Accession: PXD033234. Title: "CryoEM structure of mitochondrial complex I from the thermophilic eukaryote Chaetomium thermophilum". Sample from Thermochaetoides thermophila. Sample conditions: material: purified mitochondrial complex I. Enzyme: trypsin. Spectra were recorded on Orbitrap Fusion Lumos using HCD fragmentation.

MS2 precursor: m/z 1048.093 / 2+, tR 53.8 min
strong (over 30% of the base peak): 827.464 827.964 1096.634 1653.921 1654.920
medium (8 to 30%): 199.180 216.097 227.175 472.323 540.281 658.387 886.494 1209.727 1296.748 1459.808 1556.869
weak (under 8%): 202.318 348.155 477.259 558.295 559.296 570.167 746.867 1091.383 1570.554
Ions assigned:
m/z 472.323: y(4)
m/z 658.387: y(6) +AD
m/z 886.494: y(8) +ID
m/z 1096.634: y(10) +PI
m/z 1209.727: y(11) +L
m/z 1296.748: y(12) +S
m/z 1459.808: y(13) +Y
m/z 1556.869: y(14) +P
m/z 1653.921: y(15) +P
m/z 827.464: y(15)(2+)
m/z 227.175: b(2) +IL
m/z 199.180: a(2)
m/z 216.097: int SQ
m/z 348.155: int PYS
m/z 558.295: int PPYSL
m/z 827.964: y(15)(2+) M+1
m/z 1654.920: y(15) M+1
Best hit: ILSQPPYSLPIIDADLLAR - high, 99%
Calculated monoisotopic mass: 2094.1725 Da
Explained intensity: 90%
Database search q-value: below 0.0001
Organism: Chaetomium thermophilum
Observed mass: 2094.171 Da